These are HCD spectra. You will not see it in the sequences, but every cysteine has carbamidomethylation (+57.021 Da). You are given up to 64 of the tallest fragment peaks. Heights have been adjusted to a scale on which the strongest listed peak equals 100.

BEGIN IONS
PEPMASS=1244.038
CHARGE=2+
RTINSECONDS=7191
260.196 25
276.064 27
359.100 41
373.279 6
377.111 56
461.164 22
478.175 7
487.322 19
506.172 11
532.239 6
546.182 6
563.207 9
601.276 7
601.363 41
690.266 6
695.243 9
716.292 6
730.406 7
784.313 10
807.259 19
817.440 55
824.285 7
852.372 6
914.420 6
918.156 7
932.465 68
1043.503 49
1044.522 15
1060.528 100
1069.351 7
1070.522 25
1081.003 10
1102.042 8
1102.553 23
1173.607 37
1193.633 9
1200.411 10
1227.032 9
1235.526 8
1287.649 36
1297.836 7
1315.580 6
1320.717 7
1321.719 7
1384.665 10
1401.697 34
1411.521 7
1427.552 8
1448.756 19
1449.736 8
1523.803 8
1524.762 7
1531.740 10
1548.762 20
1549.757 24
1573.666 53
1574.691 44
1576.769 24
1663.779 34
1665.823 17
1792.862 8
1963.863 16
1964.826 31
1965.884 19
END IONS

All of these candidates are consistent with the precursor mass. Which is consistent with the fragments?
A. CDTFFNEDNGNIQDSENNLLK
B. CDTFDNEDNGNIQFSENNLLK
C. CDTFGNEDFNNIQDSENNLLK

C, that is, CDTFGNEDFNNIQDSENNLLK. Matched b and y ions stand at 15 for A, 9 for B and 19 for C.

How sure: almost certain, 99%
Fragment annotation: y2 at 260.196 | b2 at 276.064 | b3-18 at 359.100 | y3 at 373.279 | b3 at 377.111 | y4 at 487.322 | b4-18 at 506.172 | y5 at 601.363 | b6 at 695.243 | y6 at 730.406 | b7-17 at 807.259 | y7 at 817.440 | b7 at 824.285 | y8 at 932.465 | y9-17 at 1043.503 | y9 at 1060.528 | b9-17 at 1069.351 | y10 at 1173.607 | b10 at 1200.411 | precursor-17^2 at 1235.526 | y11 at 1287.649 | y12-17 at 1384.665 | y12 at 1401.697 | b12 at 1427.552 | y13-17 at 1531.740 | y13 at 1548.762 | y13 13C at 1549.757 | y14 at 1663.779